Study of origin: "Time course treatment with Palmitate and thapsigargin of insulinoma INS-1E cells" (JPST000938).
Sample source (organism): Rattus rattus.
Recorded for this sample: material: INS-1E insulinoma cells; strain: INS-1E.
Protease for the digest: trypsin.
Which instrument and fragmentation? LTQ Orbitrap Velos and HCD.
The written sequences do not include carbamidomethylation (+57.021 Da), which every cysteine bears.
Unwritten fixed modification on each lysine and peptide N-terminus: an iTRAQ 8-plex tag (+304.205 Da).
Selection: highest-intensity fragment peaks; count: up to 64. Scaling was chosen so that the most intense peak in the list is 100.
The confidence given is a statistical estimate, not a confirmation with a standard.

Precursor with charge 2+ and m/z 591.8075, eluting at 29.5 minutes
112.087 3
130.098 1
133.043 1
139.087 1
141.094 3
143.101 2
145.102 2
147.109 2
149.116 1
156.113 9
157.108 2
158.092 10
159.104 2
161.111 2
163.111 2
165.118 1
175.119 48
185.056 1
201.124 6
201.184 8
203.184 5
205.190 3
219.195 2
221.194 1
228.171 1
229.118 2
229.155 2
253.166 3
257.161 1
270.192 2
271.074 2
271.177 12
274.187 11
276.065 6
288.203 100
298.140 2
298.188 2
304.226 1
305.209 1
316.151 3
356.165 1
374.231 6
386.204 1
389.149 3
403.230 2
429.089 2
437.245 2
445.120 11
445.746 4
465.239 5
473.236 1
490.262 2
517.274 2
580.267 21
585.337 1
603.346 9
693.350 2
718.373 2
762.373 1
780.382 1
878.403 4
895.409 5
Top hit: CDLSDIR
Match probability: 0.99
Alternative assignments: none
Modified residues: only the fixed ones | Elemental formula: C41[13C]7H83N14[15N]O17S | Precursor error: -1.1 ppm | Bond coverage: 6 of 6 | Measured neutral mass: 1181.600 Da
Fragment matches:
ion	m/z
immonium R-NH3	112.087
immonium C(cam)	133.043
y1-H2O	157.108
y1-NH3	158.092
y1	175.119
internal LS	201.124
internal DL	229.118
y2-H2O	270.192
y2-NH3	271.177
y2	288.203
internal DLS-H2O	298.140
tag ion	305.209
internal DLS	316.151
y3-NH3	386.204
y3	403.230
a1	437.245
b1	465.239
y4-NH3	473.236
y4	490.262
b2	580.267
y5-H2O	585.337
y5	603.346
b3	693.350
y6	718.373
b4-H2O	762.373
b4	780.382
b5	895.409